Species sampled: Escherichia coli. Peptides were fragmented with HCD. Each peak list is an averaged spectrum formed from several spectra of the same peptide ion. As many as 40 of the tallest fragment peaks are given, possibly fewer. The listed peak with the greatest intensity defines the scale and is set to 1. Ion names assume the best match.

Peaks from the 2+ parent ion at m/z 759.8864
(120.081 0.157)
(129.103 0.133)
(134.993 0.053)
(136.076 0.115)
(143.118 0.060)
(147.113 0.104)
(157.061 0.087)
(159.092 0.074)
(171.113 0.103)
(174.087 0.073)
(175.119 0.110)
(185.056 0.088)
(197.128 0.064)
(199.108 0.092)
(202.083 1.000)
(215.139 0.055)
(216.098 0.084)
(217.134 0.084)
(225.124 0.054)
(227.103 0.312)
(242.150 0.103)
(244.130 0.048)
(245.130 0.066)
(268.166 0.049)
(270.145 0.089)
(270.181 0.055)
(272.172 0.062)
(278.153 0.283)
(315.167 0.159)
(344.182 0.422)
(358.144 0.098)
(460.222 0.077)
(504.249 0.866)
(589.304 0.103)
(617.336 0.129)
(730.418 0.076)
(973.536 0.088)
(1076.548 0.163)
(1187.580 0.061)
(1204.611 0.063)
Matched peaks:
  129.103 y1-H2O
  147.113 y1
  174.087 a2
  185.056 b2-NH3
  199.108 internal PE-CO
  202.083 b2
  227.103 internal PE
  242.150 internal IQ
  244.130 internal GSV
  278.153 y2
  315.167 b3
  358.144 internal PEM
  504.249 y4
  617.336 y5
  730.418 y6
  973.536 y9
  1076.548 y10
  1187.580 y11-NH3
  1204.611 y11
Possible identities:
#1 SNIQCGSVLLPEMK - confident
Modified residues: none | Elemental formula: C64H111N17O21S2 | Monoisotopic mass: 1517.7582 Da | Matched intensity: 66% | Bond coverage: 9 of 13 | Source protein: Metalloprotease PmbA (pmbA, P0AFK0) | Residues the ladder does not order: S1-N2, G6-V8, P11-E12